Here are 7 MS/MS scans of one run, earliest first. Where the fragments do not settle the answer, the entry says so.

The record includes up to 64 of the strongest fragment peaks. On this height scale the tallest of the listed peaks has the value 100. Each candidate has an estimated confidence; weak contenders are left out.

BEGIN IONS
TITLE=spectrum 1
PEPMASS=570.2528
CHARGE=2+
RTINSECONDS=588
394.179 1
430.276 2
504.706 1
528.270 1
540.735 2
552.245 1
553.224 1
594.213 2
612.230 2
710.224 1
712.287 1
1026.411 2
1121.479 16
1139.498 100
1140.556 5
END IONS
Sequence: IQADEDGVVR + a calcium ion in place of two protons (+37.947 Da) (site open)
Match confidence: 40%
Could also be: nothing close
Observed mass: 1138.491 Da
Peaks accounted for:
430.276 → y4
504.706 → y9-H2O++
528.270 → y5-NH3
710.224 → b6
712.287 → y6
1026.411 → y9
1139.498 → parent

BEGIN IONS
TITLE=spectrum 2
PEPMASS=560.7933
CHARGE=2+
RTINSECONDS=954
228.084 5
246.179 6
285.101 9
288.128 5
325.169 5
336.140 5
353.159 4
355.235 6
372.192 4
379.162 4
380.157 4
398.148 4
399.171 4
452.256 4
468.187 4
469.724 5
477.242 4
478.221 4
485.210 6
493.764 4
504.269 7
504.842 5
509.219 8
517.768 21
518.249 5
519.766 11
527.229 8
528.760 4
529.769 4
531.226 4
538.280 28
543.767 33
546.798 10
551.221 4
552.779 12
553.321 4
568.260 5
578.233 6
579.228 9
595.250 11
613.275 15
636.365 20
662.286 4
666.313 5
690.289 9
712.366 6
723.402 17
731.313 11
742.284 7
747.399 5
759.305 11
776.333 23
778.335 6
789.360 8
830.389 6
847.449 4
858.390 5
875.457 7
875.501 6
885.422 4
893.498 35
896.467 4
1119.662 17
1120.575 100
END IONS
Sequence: unassigned
Observed mass: 1119.572 Da

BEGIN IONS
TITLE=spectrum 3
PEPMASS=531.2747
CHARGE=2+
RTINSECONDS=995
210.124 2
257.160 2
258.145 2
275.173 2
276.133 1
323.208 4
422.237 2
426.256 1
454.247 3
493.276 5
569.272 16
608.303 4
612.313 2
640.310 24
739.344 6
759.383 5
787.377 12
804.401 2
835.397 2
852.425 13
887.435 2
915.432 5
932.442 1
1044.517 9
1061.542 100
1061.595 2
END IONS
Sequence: no reliable match
Observed mass: 1060.535 Da

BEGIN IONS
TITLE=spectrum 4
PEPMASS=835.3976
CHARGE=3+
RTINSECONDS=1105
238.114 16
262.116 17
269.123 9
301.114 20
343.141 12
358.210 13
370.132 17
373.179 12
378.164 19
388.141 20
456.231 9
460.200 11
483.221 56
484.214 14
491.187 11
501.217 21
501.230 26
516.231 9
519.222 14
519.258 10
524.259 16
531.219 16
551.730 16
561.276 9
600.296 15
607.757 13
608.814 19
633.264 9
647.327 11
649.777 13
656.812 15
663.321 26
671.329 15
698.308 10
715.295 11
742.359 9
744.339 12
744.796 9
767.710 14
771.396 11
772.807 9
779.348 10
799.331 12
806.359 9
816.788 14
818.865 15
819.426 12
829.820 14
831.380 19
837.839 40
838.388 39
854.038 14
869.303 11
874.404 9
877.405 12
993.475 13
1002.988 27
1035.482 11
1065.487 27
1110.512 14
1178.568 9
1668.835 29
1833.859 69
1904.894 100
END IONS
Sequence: DANSIVASASYTTLTSGHHLMGDR
Match confidence: 90%
Could also be: nothing close
Molecular formula: C104H166N32O38S; Monoisotopic mass: 2503.1762 Da; Observed mass: 2503.171 Da
Peaks accounted for:
301.114 → b3
370.132 → b4-H2O
388.141 → b4
460.200 → y4-H2O
483.221 → b5-H2O
501.230 → b5
600.296 → b6
671.329 → b7
838.388 → y15++
993.475 → y19-H2O++
1110.512 → y10
1833.859 → y17
1904.894 → y18

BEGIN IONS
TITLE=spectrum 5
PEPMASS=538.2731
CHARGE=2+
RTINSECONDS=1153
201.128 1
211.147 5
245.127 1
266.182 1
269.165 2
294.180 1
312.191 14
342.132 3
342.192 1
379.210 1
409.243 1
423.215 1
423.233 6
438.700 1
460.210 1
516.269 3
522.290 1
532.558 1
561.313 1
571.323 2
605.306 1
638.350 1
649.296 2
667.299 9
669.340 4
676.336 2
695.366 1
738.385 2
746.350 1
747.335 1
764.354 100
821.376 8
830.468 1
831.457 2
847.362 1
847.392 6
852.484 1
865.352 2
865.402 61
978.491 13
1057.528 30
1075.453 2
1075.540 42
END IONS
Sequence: PLTPEDTFR
Match confidence: 99%
Could also be: nothing close
Molecular formula: C48H74N12O16; Monoisotopic mass: 1074.5346 Da; Observed mass: 1074.532 Da
Peaks accounted for:
294.180 → b3-H2O
312.191 → b3
409.243 → b4
423.233 → y3
649.296 → y5-H2O
667.299 → y5
746.350 → y6-H2O
747.335 → y6-NH3
764.354 → y6
847.392 → y7-H2O
865.402 → y7
978.491 → y8
1075.540 → parent

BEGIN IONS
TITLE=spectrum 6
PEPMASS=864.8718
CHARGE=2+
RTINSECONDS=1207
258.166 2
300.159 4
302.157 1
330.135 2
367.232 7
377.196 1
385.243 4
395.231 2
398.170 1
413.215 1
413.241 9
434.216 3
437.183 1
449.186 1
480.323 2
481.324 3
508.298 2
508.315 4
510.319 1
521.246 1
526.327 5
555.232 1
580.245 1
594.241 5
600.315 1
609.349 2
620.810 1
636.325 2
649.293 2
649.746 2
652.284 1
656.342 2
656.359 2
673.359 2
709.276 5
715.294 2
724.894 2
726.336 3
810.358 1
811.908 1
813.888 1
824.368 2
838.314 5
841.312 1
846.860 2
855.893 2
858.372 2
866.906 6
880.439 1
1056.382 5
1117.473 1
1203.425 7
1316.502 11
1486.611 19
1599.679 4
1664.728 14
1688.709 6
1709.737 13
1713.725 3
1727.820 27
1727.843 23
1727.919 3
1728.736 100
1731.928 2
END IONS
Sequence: ELGLIM[Oxidation]W[Dioxidation]EDC[Carbamidomethyl]GMAR
Match confidence: 90%
Could also be: nothing close
Molecular formula: C71H113N19O25S3; Monoisotopic mass: 1727.7317 Da; Observed mass: 1727.729 Da
Peaks accounted for:
300.159 → b3
377.196 → y3
385.243 → a4
395.231 → b4-H2O
413.241 → b4
434.216 → y4
508.315 → b5-H2O
526.327 → b5
594.241 → y5
649.746 → y10-H2O++
673.359 → b6
709.276 → y6
715.294 → y11++
838.314 → y7
1056.382 → y8
1117.473 → b9-H2O
1203.425 → y9
1316.502 → y10
1486.611 → y12
1599.679 → y13
1728.736 → parent

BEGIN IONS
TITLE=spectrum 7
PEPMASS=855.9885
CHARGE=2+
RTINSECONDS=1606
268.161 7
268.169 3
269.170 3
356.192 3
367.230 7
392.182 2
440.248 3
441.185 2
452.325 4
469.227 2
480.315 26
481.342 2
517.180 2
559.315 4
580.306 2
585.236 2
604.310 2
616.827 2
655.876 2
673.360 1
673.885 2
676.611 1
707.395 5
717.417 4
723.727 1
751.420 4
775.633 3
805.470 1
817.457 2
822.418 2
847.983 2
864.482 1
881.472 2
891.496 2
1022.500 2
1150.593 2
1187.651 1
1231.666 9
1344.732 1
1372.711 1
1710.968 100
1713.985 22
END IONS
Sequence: PIGVIPIDSIFSPVTR
Match confidence: 80%
Could also be: nothing close
Observed mass: 1709.962 Da
Peaks accounted for:
268.169 → b3
367.230 → b4
480.315 → b5
559.315 → y5
805.470 → b8
1231.666 → y11
1344.732 → y12
1710.968 → parent

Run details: Biological source: Akkermansia muciniphila ATCC BAA-835. Sample conditions: strain: ATCC BAA-835; treatment: monoculture; medium: BHI base medium; material: cell pellet; time: 24 h. The digesting enzyme was trypsin. Measurements were performed with timsTOF Pro as the instrument.